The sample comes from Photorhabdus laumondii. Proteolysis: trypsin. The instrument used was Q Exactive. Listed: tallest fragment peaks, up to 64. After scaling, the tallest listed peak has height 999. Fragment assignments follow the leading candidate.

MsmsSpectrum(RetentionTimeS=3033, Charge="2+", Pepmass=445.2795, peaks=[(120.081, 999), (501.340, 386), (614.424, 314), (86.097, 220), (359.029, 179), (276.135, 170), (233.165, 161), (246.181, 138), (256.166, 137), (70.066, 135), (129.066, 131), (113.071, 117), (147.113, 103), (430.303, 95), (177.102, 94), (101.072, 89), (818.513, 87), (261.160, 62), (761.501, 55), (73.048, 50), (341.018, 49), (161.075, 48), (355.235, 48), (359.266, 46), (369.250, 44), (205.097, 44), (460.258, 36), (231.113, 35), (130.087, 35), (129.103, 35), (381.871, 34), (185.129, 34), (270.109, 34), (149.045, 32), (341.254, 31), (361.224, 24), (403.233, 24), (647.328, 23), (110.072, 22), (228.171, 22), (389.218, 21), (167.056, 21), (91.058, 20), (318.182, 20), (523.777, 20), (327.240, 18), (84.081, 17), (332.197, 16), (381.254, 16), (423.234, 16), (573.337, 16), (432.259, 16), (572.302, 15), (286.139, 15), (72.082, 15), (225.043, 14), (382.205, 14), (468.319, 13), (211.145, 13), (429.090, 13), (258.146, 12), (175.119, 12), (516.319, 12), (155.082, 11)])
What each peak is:
mz,ion
120.08,F immonium
501.34,y5
614.42,y6
86.10,L/I immonium
276.14,b3
233.17,internal FL-CO
246.18,y2
256.17,internal LAA
129.07,b2
147.11,y1
430.30,y4
177.10,internal GF-CO
101.07,a2
818.51,y8
261.16,internal FL
355.24,internal AAIV
359.27,y3
369.25,internal LAAI
205.10,internal GF
460.26,b5
130.09,y1-NH3
129.10,y1-H2O
185.13,internal LA
341.25,y3-H2O
361.22,a4
403.23,internal FLAA
228.17,y2-H2O
389.22,b4
318.18,internal GFL
84.08,K-NH3 immonium
332.20,internal FLA
381.25,y7^2
432.26,a5
72.08,V immonium
Shortlist:
1) AGFLAAIVK [99%]
PTMs: none; Explained intensity: 78%; Measured neutral mass: 888.544 Da; Order not fixed by the main ion series: none